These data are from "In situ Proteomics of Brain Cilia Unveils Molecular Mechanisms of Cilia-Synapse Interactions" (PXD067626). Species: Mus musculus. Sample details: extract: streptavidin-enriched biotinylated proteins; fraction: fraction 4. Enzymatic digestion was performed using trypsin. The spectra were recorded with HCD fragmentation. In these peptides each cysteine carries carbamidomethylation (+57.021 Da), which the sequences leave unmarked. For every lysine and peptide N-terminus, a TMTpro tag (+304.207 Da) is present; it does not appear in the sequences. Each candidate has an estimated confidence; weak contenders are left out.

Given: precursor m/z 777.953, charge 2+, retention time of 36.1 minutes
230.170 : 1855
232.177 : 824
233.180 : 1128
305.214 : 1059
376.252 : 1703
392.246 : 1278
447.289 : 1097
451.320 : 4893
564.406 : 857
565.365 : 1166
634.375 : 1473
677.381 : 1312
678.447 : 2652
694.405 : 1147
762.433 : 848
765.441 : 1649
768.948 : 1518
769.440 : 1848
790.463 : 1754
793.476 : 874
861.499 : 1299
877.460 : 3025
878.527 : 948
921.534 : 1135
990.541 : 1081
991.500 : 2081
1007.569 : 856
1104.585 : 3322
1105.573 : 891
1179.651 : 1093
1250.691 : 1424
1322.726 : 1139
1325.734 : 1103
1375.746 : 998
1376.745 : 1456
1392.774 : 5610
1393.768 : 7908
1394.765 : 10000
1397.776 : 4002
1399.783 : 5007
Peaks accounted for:
451.320	y1
565.365	y2
694.405	y3
765.441	y4
878.527	y5
1007.569	y6
1179.651	y8
376.252	b1
447.289	b2
677.381	b4
790.463	b5
861.499	b6
990.541	b7
1104.585	b8
768.948	parent-H2O^2
769.440	parent-NH3^2
305.214	whole tag
Sequence: AATELAENK, 0.99
Molecular formula: C55[13C]14H117N13[15N]4O22 | Backbone bonds with an ion: 8 of 8 | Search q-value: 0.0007 | Organism: Mus musculus | Observed mass: 1553.891 Da